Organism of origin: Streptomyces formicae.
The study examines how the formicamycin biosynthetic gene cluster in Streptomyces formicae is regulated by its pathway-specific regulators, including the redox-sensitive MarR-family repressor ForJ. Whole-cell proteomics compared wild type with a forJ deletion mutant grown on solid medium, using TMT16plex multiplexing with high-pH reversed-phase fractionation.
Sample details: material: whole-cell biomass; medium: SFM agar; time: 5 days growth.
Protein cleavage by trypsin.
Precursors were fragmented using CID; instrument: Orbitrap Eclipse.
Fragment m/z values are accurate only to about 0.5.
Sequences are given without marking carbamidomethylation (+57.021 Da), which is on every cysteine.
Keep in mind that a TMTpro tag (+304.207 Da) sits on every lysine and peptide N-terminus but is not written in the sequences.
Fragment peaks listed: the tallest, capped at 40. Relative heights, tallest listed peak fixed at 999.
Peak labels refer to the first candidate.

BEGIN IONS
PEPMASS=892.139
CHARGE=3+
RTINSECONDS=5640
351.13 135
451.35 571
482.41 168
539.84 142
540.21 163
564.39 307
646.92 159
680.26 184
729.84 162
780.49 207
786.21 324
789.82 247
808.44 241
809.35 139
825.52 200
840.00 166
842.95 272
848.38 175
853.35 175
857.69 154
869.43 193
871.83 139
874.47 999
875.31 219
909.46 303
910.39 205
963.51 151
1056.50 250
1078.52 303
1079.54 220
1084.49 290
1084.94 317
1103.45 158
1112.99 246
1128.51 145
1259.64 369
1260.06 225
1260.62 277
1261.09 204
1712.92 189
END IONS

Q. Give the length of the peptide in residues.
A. Peptide length = 18 residues.

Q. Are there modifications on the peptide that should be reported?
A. No modification to report.

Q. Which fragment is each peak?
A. 451.35 is y1 +K | 564.39 is y2 +I | 351.13 is y3 2+ +H | 963.51 is y5 +FD | 482.41 is y5 2+ | 1078.52 is y6 +D | 539.84 is y6 2+ | 646.92 is y8 2+ +TI | 1128.51 is y17 2+ | 680.26 is b3 +DLF | 808.44 is b4 +Q | 909.46 is b5 +T | 1056.50 is b16 2+ | 1112.99 is b17 2+ +I | 874.47 is y13-H2O 2+ | 789.82 is b12-H2O 2+ | 1103.45 is b17-H2O 2+ | 780.49 is a4 | 809.35 is b4 isotope | 910.39 is b5 isotope | 1079.54 is y6 isotope

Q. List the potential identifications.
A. DLFQTPGFGDTIDFDHIK (confidence 99%)